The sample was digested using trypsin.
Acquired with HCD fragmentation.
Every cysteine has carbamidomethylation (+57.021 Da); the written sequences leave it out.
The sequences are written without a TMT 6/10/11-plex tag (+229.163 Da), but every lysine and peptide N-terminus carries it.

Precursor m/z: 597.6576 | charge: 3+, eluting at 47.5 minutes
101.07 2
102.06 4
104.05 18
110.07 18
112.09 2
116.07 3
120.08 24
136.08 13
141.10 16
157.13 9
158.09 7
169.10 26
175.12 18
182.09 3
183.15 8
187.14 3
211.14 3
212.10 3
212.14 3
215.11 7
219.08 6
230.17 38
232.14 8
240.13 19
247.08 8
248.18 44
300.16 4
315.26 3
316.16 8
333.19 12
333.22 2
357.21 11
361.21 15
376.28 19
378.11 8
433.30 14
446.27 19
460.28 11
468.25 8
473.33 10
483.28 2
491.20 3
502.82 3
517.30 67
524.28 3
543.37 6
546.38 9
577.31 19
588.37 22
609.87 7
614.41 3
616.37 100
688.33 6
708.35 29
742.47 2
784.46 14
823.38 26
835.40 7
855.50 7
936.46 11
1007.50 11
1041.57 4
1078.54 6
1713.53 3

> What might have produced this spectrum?
MVGVPAALDMMLTGR - 99%

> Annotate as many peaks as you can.
616.37 → b4
517.30 → b3
230.17 → intact tag
708.35 → y6
823.38 → y7
169.10 → internal-PA
588.37 → a4
446.27 → y4
240.13 → internal-PAA
577.31 → y5
104.05 → imm(M)
175.12 → y1
141.10 → internal-PA-CO
361.21 → b1
784.46 → b6
333.19 → y3
936.46 → y8
460.28 → b2
1007.50 → y9
378.11 → internal-DMM
468.25 → internal-PAALD
247.08 → internal-DM
316.16 → y3-NH3
232.14 → y2
855.50 → b7
158.09 → y1-NH3
215.11 → y2-NH3
219.08 → internal-DM-CO
1078.54 → y10
300.16 → internal-ALD
491.20 → internal-LDMM
333.22 → a1
112.09 → imm(R-NH3)

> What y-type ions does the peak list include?
y1, y2, y3, y4, y5, y6, y7, y8, y9 and y10.

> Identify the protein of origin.
Trifunctional enzyme subunit alpha, mitochondrial (HADHA, P40939), residues 191 to 205.

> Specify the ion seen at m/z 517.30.
At m/z 517.30: b3, corresponding to the first 3 residues (MVG), charge 1+.